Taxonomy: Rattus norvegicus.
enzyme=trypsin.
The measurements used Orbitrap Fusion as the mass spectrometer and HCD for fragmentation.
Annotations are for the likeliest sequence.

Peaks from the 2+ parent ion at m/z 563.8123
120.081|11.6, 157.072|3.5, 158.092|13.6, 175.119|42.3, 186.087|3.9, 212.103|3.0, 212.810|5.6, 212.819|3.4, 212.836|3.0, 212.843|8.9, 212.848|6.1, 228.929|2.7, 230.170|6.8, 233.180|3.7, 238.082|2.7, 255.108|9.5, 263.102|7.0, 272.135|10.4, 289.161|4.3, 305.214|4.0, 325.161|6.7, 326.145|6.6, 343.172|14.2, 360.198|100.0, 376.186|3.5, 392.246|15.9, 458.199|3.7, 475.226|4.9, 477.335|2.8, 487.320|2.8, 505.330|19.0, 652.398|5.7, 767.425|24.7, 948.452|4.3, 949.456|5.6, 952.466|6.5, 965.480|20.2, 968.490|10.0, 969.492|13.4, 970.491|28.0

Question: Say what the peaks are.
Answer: 175.119 [y1]; 289.161 [y2]; 360.198 [y3]; 475.226 [y4]; 392.246 [b1]; 505.330 [b2]; 652.398 [b3]; 767.425 [b4]; 158.092 [y1-NH3]; 272.135 [y2-NH3]; 343.172 [y3-NH3]; 458.199 [y4-NH3]; 487.320 [b2-H2O]; 477.335 [a2]; 186.087 [internal-AN]; 263.102 [internal-FD]; 376.186 [internal-LFD]; 120.081 [immonium F]; 305.214 [whole tag]

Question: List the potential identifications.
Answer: [TMTpro]-SLFDANR
Probability: 0.99

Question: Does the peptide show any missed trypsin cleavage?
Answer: There are none.

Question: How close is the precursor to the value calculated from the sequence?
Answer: Calc. m/z 563.8124, error -0.2 ppm.